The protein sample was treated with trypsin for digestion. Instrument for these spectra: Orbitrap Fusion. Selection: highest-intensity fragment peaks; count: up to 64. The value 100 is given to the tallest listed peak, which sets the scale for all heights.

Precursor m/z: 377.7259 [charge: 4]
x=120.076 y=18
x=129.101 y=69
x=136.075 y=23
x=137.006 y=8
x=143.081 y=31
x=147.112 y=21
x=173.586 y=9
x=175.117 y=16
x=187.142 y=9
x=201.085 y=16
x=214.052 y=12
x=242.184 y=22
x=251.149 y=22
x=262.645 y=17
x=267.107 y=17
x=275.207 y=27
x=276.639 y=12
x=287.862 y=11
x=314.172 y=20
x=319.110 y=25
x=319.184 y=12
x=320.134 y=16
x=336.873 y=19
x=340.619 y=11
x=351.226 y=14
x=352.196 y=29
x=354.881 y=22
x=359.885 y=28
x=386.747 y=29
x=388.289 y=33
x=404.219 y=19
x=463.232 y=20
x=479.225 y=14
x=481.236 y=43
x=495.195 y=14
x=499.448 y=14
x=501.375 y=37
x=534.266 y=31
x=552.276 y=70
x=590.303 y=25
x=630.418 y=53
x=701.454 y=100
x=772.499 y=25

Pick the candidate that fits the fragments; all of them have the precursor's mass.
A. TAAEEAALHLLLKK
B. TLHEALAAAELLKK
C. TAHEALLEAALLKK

The answer is B. Totals of matched b and y ions: 4 for A, 14 for B and 6 for C.

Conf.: confident
Matched peaks: 147.112 y1, 275.207 y2, 388.289 y3, 501.375 y4, 630.418 y5, 701.454 y6, 351.226 y6++, 772.499 y7, 386.747 y7++, 352.196 b3, 481.236 b4, 552.276 b5, 276.639 b5++, 404.219 b8++, 129.101 y1-H2O, 463.232 b4-H2O, 534.266 b5-H2O, 187.142 a2, 143.081 int. AA, 201.085 int. EA, 242.184 int. LK, 251.149 int. LH, 267.107 int. HE